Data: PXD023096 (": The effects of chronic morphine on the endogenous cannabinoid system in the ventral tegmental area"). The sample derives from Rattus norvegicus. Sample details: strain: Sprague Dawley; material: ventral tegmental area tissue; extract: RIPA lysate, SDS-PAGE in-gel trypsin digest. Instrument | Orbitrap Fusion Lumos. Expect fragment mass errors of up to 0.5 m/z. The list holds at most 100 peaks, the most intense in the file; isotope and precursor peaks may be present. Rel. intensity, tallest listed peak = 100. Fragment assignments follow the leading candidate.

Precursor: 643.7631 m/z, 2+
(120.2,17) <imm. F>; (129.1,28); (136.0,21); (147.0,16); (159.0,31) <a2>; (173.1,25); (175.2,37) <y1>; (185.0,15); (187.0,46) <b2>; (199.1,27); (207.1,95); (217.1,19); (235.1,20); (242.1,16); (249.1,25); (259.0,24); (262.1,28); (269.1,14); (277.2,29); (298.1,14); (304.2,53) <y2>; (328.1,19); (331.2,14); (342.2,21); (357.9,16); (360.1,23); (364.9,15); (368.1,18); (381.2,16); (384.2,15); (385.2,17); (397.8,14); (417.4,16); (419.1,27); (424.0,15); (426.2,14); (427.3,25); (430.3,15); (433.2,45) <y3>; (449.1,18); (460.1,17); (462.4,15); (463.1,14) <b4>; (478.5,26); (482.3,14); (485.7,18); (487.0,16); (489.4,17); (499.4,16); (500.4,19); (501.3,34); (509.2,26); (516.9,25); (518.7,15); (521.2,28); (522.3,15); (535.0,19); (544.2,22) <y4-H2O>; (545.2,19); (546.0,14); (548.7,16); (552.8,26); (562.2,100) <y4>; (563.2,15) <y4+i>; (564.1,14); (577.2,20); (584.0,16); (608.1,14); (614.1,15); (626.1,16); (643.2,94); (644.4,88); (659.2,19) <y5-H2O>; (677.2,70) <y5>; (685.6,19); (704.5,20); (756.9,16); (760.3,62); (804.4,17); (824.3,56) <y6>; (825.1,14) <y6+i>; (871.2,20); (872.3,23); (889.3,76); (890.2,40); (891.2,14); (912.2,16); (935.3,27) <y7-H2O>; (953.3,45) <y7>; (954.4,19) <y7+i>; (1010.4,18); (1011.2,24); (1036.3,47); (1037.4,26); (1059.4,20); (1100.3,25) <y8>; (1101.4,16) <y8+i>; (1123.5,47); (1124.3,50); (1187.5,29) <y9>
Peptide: VSFEM[Oxidation]DEEER [0.99]
Modified residues: oxidation on M5
Molecular formula: C52H79N13O23S
Calculated monoisotopic mass: 1285.5132 Da
Precursor error: -1.2 ppm
Backbone bonds with an ion: 9 of 9
From protein: MICOS complex subunit Mic25 (Chchd6, D4A7N1)
Location: 12-21
Taxon: Rattus norvegicus
Neutral mass: 1285.512 Da